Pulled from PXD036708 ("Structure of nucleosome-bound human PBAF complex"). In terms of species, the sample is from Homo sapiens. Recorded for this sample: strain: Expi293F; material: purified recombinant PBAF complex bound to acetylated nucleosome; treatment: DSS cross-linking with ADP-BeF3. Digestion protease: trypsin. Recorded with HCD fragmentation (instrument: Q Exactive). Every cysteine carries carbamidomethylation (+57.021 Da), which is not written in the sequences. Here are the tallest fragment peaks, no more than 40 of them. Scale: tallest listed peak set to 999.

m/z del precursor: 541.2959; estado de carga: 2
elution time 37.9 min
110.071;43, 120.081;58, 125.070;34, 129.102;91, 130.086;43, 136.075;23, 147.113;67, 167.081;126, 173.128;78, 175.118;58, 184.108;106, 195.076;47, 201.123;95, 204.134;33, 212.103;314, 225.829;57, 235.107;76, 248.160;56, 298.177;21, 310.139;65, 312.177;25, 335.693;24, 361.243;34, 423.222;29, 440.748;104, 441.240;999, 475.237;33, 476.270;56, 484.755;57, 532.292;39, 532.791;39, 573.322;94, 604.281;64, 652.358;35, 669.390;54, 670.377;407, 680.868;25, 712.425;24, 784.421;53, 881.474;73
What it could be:
1) LSPNPPN(deam)LTK (confident, 98%)
Modified residues: deamidation on N7; Formula: C48H80N12O16; Theoretical neutral mass: 1080.5815 Da; Explained intensity: 77%; Bonds covered: 9 of 9; Measured neutral mass: 1080.577 Da; Residues the ladder does not order: none
Marked peaks: y1 (147.113), y2 (248.160), y3 (361.243), y4 (476.270), y5 (573.322), y6 (670.377), y6^2+ (335.693), y7 (784.421), y8 (881.474), y8^2+ (441.240), y9^2+ (484.755), b2 (201.123), b3 (298.177), y1-18 (129.102), y1-17 (130.086), y6-18 (652.358), a2 (173.128), p-18^2+ (532.292), p-17^2+ (532.791), int. PN-28 (184.108), int. PN (212.103), int. PPN(deam) (310.139), int. PPN(deam)L (423.222)